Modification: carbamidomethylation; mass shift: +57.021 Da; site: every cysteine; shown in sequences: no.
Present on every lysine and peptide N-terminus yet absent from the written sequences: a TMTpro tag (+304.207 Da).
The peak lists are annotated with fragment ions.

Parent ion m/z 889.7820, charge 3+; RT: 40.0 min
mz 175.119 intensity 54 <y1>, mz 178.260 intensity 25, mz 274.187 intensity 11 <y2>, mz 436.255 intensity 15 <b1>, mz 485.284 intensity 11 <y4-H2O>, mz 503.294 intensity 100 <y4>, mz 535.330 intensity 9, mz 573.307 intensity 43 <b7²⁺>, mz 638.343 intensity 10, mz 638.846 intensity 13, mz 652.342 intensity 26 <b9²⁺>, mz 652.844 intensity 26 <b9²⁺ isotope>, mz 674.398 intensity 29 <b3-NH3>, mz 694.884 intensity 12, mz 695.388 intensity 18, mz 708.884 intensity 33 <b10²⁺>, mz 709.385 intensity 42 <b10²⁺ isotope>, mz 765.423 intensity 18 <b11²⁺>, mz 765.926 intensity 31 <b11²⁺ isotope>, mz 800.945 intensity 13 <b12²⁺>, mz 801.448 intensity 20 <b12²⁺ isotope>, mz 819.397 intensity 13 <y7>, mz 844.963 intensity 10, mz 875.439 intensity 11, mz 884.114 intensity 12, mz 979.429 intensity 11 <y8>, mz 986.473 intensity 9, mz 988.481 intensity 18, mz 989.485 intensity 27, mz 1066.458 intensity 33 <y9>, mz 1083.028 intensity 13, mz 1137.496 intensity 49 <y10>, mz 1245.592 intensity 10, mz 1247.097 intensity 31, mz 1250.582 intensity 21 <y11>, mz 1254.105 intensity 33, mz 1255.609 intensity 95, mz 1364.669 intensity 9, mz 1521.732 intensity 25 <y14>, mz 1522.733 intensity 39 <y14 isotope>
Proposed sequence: MVRPNQDGTLIASCSNDQTVR with an M+1 precursor - fairly confident, 90%
PTMs: only the fixed ones; Elemental formula: C102[13C]7H185N33[15N]2O38S2; Bond coverage: 11 of 20; From protein: Platelet-activating factor acetylhydrolase IB subunit beta (Pafah1b1, P63005); Protein's organism: Mus musculus; Precursor neutral mass: 2666.324 Da (M+1 peak); Stretches of unproven order: V2-D7, G8-T9, S15-D17, Q18-T19

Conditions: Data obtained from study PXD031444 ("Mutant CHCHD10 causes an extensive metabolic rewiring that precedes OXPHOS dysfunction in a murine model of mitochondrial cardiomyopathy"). The analysed material came from Mus musculus. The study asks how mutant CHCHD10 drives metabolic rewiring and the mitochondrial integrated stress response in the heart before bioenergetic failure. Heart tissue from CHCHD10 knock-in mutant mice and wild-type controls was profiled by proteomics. Sample details: material: heart. Proteolysis was carried out with trypsin. How were the spectra acquired? On Orbitrap Fusion Lumos, using HCD.